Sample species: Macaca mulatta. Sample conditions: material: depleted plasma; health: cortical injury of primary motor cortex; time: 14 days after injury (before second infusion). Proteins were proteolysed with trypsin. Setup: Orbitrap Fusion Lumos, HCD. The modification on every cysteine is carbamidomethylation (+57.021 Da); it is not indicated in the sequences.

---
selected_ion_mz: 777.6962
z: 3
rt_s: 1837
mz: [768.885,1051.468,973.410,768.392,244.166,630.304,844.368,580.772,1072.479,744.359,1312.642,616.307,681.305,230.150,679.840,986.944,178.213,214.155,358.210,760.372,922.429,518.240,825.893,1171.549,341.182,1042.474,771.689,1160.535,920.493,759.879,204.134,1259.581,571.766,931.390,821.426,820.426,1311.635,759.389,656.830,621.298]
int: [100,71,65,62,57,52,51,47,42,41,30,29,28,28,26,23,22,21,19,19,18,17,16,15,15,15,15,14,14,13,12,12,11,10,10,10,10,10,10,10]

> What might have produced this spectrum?
TKEEYRHSEVVEYYCNPK (confidence 99%)

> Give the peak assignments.
230.150 = b2, 244.166 = y2, 341.182 = b3-H2O, 358.210 = y3, 518.240 = y4, 571.766 = b9-H2O 2+, 580.772 = b9 2+, 621.298 = b10-H2O 2+, 630.304 = b10 2+, 679.840 = b11 2+, 681.305 = y5, 744.359 = b12 2+, 771.689 = parent-H2O 3+, 825.893 = b13 2+, 844.368 = y6, 922.429 = y14 2+, 973.410 = y7, 986.944 = y15 2+, 1042.474 = y16-H2O 2+, 1051.468 = y16 2+, 1072.479 = y8, 1160.535 = b9, 1171.549 = y9